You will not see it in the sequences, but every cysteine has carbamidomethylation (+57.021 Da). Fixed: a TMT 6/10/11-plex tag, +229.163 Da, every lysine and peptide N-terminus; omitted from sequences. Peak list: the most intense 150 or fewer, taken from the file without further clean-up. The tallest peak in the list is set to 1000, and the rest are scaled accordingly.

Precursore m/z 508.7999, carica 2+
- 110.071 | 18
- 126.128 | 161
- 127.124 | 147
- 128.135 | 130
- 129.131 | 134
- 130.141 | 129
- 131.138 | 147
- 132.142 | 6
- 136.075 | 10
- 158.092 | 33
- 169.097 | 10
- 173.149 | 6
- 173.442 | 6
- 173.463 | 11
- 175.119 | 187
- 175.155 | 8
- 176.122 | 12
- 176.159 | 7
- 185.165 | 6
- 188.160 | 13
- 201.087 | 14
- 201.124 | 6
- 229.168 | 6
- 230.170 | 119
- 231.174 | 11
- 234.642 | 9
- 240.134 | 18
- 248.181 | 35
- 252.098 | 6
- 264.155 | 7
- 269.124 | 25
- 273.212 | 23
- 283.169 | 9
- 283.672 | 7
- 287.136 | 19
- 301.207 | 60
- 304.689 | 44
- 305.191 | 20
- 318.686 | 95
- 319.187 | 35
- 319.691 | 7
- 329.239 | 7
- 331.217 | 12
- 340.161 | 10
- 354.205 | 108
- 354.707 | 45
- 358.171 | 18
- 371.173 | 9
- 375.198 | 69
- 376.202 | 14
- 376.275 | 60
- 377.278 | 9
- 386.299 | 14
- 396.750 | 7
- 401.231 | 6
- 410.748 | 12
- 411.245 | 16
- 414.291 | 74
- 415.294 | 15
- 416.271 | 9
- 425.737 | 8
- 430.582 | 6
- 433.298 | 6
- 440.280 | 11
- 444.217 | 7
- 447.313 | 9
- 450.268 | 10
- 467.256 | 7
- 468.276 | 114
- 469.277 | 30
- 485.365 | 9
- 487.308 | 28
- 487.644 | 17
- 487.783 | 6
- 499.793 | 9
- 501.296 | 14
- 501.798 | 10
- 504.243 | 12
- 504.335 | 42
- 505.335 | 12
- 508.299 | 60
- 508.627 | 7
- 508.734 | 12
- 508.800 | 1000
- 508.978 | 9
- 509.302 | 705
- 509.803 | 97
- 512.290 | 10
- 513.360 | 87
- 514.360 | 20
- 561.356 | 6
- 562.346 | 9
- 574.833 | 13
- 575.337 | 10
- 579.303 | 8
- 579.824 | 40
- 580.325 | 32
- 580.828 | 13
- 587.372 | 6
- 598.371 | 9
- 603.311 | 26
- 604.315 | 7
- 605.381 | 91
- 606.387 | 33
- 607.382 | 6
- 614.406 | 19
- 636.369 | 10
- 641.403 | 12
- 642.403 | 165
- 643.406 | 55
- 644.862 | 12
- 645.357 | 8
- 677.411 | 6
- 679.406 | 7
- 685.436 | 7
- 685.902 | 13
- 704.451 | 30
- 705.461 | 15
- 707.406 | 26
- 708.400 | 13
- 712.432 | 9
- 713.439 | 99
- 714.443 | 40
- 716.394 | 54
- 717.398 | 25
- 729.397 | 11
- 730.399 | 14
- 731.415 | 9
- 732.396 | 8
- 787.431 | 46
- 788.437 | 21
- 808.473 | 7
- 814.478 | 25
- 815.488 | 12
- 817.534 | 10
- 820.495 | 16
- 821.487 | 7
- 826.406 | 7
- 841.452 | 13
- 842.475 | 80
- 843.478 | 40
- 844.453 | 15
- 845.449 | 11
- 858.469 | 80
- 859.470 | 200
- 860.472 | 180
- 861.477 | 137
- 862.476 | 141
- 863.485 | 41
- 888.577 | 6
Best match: ALVEAER
Est. probability: 0.50
Lower-ranked matches: AIVEAER [0.50]
The sequence fits with Ile and with Leu.
Precursor neutral mass: 1015.585 Da
Peak identities (best match):
mz,ion
126.128,tag reporter
127.124,tag reporter
128.135,tag reporter
129.131,tag reporter
130.141,tag reporter
131.138,tag reporter
132.142,tag reporter 13C
158.092,y1-NH3
175.119,y1
176.122,y1 13C
230.170,tag ion
231.174,tag ion 13C
273.212,a1
287.136,y2-NH3
301.207,b1
358.171,y3-NH3
375.198,y3
376.202,y3 13C
386.299,a2
414.291,b2
415.294,b2 13C
485.365,a3
499.793,prec-H2O^2
504.243,y4
508.800,prec^2
509.302,prec^2 13C
509.803,prec^2 13C2
513.360,b3
514.360,b3 13C
603.311,y5
604.315,y5 13C
614.406,a4
642.403,b4
643.406,b4 13C
713.439,b5
714.443,b5 13C
716.394,y6
717.398,y6 13C
842.475,b6
843.478,b6 13C

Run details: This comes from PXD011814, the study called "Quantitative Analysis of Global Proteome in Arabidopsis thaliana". The sample was prepared from Arabidopsis thaliana. Sample conditions: material: seedling. Proteins were cut into peptides with trypsin. The instrument was Q Exactive, and the fragmentation method was HCD.